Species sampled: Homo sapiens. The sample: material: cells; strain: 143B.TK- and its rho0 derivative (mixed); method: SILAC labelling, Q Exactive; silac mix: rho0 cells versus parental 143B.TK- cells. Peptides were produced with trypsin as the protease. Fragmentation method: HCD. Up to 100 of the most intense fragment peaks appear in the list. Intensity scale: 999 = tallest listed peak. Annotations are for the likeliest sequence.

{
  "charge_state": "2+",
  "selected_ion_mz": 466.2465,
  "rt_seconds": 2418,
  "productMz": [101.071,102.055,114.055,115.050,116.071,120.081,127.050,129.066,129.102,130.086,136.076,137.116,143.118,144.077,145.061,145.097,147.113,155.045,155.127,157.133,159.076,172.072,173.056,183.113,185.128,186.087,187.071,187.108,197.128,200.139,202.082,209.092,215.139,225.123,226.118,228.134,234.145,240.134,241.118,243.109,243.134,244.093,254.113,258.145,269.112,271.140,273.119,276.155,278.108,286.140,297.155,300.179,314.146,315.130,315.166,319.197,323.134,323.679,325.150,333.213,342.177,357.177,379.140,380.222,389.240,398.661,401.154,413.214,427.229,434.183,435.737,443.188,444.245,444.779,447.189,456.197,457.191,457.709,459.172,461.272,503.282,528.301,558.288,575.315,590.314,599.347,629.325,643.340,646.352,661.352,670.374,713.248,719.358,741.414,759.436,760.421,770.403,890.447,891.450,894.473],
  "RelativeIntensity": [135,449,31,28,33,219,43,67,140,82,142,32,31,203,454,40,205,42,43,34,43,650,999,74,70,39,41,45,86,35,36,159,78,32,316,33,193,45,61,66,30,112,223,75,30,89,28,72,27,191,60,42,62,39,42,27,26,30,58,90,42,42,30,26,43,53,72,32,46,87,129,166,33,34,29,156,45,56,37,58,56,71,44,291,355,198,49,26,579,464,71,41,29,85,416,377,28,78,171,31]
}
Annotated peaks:
y1+	147.113
y2+	234.145
y3+	333.213
y4+	461.272
y5+	575.315
y6+	646.352
y6++	323.679
y7+	759.436
y7++	380.222
b1+	173.056
b2+	286.140
b3+	357.177
y1-H2O+	129.102
y1-NH3+	130.086
y4-NH3+	444.245
y5-NH3+	558.288
y6-NH3+	629.325
y6-NH3++	315.166
a1+	145.061
a2+	258.145
ANQ internal	314.146
NQV internal	342.177
ANQV internal	413.214
LANQ internal	427.229
Q immonium	101.071
E immonium	102.055
Putative peptide: (+43.01)-ELANQVSK [99%]
Mods: carbamylation on the N-terminus
Formula: C38H66N12O15
Monoisotopic mass: 930.4771 Da
Precursor error: +1.5 ppm
Share of listed intensity explained: 41%
Bonds covered: 7 of 7
Species: Homo sapiens
Order taken from the database: none